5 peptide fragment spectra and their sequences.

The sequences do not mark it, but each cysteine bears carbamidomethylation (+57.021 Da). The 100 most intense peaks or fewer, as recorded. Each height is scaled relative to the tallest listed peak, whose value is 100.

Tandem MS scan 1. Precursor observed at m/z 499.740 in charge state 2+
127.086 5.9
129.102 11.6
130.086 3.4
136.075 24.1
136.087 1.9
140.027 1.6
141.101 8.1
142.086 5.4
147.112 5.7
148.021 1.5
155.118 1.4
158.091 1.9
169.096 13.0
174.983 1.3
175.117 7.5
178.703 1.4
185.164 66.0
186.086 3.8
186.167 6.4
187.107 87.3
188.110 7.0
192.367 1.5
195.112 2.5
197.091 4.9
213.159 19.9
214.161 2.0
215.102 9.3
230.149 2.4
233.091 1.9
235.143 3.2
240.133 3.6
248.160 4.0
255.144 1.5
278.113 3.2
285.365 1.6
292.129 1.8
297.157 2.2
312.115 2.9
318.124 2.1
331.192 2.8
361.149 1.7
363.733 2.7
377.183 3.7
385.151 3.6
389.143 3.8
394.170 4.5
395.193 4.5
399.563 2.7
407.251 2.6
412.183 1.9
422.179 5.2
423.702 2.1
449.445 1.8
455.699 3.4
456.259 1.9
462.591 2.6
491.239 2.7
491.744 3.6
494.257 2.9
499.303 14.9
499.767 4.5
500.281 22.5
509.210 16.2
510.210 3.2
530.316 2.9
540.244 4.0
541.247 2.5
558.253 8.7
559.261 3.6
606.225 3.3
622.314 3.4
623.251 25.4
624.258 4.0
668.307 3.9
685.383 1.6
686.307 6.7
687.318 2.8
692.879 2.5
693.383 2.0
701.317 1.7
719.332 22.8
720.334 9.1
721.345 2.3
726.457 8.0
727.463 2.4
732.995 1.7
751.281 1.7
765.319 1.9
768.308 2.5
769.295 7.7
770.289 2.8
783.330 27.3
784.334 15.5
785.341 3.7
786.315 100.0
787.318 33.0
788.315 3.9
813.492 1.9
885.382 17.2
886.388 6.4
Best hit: IVYNSSCR
How sure: 99%
Runners-up: -
PTMs: only the fixed ones
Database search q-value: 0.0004
From protein: Poly [ADP-ribose] polymerase 1 (parp-1, Q9N4H4)
Matched peaks: 175.117 y1 | 422.179 y3 | 509.210 y4 | 623.251 y5 | 786.315 y6 | 885.382 y7 | 213.159 b2 | 158.091 y1-NH3 | 318.124 y2-NH3 | 606.225 y5-NH3 | 768.308 y6-H2O | 769.295 y6-NH3 | 385.151 y6-NH3++ | 185.164 a2 | 278.113 YN internal | 136.075 immonium Y | 186.167 a2 M+1 | 214.161 b2 M+1 | 510.210 y4 M+1 | 624.258 y5 M+1 | 787.318 y6 M+1 | 788.315 y6 M+2 | 886.388 y7 M+1

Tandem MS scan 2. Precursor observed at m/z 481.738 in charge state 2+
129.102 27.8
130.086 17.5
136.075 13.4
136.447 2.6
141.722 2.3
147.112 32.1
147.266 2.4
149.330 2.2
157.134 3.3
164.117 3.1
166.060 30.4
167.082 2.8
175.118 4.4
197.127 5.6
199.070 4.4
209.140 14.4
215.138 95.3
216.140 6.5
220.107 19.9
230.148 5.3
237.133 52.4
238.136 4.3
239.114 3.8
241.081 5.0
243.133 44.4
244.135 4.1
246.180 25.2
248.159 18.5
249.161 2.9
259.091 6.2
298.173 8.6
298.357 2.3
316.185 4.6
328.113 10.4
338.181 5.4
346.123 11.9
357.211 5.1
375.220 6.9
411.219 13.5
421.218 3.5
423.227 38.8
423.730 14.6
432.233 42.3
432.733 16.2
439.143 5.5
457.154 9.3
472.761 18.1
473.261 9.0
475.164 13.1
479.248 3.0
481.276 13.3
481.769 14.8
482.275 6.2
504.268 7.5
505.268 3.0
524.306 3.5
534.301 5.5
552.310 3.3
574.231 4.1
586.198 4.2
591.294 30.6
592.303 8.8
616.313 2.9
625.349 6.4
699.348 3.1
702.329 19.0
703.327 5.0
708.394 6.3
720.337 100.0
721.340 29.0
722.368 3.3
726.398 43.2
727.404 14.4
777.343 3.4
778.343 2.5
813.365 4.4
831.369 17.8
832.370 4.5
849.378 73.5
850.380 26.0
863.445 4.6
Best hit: LEESEEVK
How sure: 99%
Runners-up: -
PTMs: none
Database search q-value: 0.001
From protein: VPS35 endosomal protein sorting factor-like (CELE_F26G1.1, Q19833)
Matched peaks: 147.112 y1 | 246.180 y2 | 375.220 y3 | 504.268 y4 | 591.294 y5 | 720.337 y6 | 849.378 y7 | 243.133 b2 | 129.102 y1-H2O | 130.086 y1-NH3 | 357.211 y3-H2O | 702.329 y6-H2O | 831.369 y7-H2O | 215.138 a2 | 241.081 EE-H2O internal | 259.091 EE internal | 328.113 EES-H2O internal | 346.123 EES internal | 475.164 EESE internal | 216.140 a2 M+1 | 244.135 b2 M+1 | 505.268 y4 M+1 | 703.327 y6-H2O M+1 | 721.340 y6 M+1 | 832.370 y7-H2O M+1 | 850.380 y7 M+1

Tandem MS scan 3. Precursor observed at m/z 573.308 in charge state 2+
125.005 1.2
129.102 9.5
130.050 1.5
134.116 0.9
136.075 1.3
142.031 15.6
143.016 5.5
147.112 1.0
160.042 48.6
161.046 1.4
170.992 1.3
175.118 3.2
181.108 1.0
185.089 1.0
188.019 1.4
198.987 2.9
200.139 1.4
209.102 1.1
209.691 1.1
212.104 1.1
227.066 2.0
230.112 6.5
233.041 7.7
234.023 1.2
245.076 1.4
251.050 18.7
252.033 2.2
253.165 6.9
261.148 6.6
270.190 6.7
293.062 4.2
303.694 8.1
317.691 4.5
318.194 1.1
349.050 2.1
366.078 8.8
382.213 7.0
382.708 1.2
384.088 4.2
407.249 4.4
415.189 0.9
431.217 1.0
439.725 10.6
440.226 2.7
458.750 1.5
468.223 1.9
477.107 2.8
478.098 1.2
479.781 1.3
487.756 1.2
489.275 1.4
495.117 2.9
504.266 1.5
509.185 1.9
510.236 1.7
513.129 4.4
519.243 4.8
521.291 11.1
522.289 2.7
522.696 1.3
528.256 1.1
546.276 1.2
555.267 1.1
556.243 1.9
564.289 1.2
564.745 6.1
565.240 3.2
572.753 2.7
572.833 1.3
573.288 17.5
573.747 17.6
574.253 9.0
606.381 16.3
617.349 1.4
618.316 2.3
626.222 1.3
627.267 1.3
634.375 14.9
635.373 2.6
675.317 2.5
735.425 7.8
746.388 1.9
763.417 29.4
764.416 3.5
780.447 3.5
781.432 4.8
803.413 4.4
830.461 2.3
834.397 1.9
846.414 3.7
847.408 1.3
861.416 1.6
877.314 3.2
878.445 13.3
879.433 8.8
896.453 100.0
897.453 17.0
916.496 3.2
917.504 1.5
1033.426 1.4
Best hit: TQIKEFSHR
How sure: 90%
Runners-up: -
PTMs: none
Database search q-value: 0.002
Matched peaks: 175.118 y1 | 546.276 y4 | 675.317 y5 | 803.413 y6 | 916.496 y7 | 458.750 y7++ | 230.112 b2 | 212.104 b2-H2O | 917.504 y7 M+1

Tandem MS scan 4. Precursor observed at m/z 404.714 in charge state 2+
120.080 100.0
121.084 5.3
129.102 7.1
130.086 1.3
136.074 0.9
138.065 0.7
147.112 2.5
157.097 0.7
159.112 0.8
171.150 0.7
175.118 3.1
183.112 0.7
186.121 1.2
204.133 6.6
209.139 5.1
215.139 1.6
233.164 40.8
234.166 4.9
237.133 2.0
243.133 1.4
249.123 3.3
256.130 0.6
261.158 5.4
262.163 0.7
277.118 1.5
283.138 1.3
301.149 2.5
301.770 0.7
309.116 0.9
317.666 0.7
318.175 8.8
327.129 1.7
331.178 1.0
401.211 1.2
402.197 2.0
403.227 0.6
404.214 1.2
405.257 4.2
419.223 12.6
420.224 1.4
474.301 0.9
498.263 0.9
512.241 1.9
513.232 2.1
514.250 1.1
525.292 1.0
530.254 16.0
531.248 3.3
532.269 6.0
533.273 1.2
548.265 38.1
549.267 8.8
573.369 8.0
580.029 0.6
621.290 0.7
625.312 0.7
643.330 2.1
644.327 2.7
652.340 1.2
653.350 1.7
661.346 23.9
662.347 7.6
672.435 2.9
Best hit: FLETNGK
How sure: 99%
Runners-up: -
PTMs: none
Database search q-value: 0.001
From protein: Protein disulfide-isomerase 2 (pdi-2, Q17770)
Matched peaks: 147.112 y1 | 204.133 y2 | 318.175 y3 | 419.223 y4 | 548.265 y5 | 661.346 y6 | 331.178 y6++ | 261.158 b2 | 129.102 y1-H2O | 130.086 y1-NH3 | 186.121 y2-H2O | 301.149 y3-NH3 | 401.211 y4-H2O | 402.197 y4-NH3 | 530.254 y5-H2O | 643.330 y6-H2O | 644.327 y6-NH3 | 233.164 a2 | 215.139 LE-CO internal | 243.133 LE internal | 120.080 immonium F | 121.084 immonium F M+1 | 234.166 a2 M+1 | 262.163 b2 M+1 | 420.224 y4 M+1 | 549.267 y5 M+1 | 662.347 y6 M+1

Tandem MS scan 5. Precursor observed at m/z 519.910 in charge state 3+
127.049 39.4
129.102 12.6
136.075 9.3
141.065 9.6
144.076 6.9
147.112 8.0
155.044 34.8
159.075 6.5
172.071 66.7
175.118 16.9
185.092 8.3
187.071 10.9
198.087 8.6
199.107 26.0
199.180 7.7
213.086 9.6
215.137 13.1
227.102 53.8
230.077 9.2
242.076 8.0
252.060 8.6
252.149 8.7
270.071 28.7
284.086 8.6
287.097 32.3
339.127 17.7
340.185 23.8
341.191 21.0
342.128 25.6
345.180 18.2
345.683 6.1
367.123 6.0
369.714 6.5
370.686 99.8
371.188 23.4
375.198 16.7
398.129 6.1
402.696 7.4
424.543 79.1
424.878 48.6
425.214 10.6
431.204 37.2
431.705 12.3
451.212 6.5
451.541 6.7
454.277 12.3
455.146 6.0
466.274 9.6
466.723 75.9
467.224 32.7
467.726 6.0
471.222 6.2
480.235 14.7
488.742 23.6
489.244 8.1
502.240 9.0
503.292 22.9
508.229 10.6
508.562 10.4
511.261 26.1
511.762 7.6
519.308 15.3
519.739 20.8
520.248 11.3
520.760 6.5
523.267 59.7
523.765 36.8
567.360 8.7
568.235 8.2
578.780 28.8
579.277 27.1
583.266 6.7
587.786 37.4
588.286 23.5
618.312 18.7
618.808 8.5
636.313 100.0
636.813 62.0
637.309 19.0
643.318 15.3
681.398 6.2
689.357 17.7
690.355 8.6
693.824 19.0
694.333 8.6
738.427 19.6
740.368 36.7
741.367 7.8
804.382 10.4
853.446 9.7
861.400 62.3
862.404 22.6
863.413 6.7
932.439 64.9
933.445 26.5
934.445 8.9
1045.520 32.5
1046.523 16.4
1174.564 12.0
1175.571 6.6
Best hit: GNDPELAGDADKAER
How sure: 99%
Runners-up: -
PTMs: none
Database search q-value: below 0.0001
From protein: Eukaryotic translation initiation factor 3 subunit B (eif-3.B, Q9XWI6)
Matched peaks: 175.118 y1 | 375.198 y3 | 503.292 y4 | 252.149 y4++ | 618.312 y5 | 689.357 y6 | 345.180 y6++ | 804.382 y7 | 402.696 y7++ | 861.400 y8 | 431.204 y8++ | 932.439 y9 | 466.723 y9++ | 1045.520 y10 | 523.267 y10++ | 1174.564 y11 | 587.786 y11++ | 636.313 y12++ | 424.543 y12+++ | 693.824 y13++ | 172.071 b2 | 287.097 b3 | 578.780 y11-H2O++ | 155.044 b2-NH3 | 270.071 b3-NH3 | 367.123 b4-NH3 | 144.076 a2 | 159.075 DA-CO internal | 185.092 DP-CO internal | 187.071 DA internal | 199.107 PE-CO internal | 213.086 DP internal | 227.102 PE internal | 230.077 ND internal | 340.185 PEL internal | 342.128 DPE internal | 371.188 ELAG internal | 583.266 PELAGD internal | 345.683 y6++ M+1 | 424.878 y12+++ M+1 | 425.214 y12+++ M+2 | 431.705 y8++ M+1 | 467.224 y9++ M+1 | 467.726 y9++ M+2 | 523.765 y10++ M+1 | 579.277 y11-H2O++ M+1 | 588.286 y11++ M+1 | 636.813 y12++ M+1 | 637.309 y12++ M+2 | 690.355 y6 M+1 | 862.404 y8 M+1 | 863.413 y8 M+2 | 933.445 y9 M+1 | 934.445 y9 M+2 | 1046.523 y10 M+1 | 1175.571 y11 M+1

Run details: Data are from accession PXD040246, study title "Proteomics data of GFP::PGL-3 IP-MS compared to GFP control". This sample is of Caenorhabditis elegans origin. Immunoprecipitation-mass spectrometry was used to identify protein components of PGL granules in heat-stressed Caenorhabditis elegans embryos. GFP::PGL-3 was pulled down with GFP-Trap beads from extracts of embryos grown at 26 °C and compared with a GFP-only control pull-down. The sample: material: embryos; treatment: heat stress (26 °C); extract: GFP-Trap immunoprecipitation. The protease used was trypsin. Note that the data were acquired on Orbitrap Exploris 480 with HCD fragmentation.